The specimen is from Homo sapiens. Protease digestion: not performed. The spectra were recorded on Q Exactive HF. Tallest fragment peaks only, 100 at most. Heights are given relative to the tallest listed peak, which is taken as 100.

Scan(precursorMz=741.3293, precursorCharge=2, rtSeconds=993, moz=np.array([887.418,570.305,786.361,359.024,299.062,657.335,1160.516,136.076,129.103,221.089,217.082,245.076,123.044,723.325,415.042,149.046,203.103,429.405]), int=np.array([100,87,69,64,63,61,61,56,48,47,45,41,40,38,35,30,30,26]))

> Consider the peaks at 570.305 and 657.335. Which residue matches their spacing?
Taking the difference yields 87.030, in agreement with serine (S), residue mass 87.032.

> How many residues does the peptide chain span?
The peptide is 14 residues long.

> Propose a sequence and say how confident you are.
YGTGSETESPRNPS, probability 0.99

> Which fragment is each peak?
imm. Y at 136.076; y2 at 203.103; internal SE at 217.082; b2 at 221.089; y5 at 570.305; y6 at 657.335; y7 at 786.361; y8 at 887.418; y11 at 1160.516